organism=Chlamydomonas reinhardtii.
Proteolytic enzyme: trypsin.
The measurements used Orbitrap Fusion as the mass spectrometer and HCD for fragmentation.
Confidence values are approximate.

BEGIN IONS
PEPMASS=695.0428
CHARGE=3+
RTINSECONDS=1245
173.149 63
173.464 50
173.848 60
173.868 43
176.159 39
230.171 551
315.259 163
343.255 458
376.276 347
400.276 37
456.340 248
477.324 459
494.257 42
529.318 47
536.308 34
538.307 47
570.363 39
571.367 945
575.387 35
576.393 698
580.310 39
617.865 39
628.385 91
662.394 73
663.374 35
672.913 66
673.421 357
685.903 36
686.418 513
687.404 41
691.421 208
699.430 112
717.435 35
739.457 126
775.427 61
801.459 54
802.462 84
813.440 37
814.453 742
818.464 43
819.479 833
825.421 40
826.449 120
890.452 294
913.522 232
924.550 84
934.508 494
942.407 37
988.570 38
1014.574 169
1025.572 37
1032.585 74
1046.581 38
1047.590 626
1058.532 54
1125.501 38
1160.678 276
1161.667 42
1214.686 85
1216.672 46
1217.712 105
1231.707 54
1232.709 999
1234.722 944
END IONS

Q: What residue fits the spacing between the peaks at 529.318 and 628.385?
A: Gap 99.067: valine (V), residue mass 99.068.

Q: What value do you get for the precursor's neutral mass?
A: Taking the proton mass 1.00728 off the m/z and then multiplying by 3 gives 2082.107 Da.

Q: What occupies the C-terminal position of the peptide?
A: K, lysine.

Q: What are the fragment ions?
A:
- y1 +K[TMT6plex], 376.276
- y2 +T, 477.324
- y3 +V, 576.393
- y4 +Y, 739.457
- b2 +[TMT6plex]-AV, 400.276
- b3 +E, 529.318
- b4 +V, 628.385
- b5 +M[Oxidation], 775.427
- b6 +D, 890.452
- b8 +PA, 1058.532
- b6-CH4SO, 826.449
- cleaved tag, 230.171

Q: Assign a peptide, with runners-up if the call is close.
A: [TMT6plex]-AVEVM[Oxidation]DPATGQYVTK[TMT6plex]
Probability: 0.99
Probable co-eluting peptide: [TMT6plex]-LLDQDVTK[TMT6plex], 2+, precursor 695.42. Ions: b2 456.340, b3 571.367, y4 691.421, b4 699.430, b5 814.453, y5 819.479, b6 913.522, y6 934.508, b7 1014.574, y7 1047.590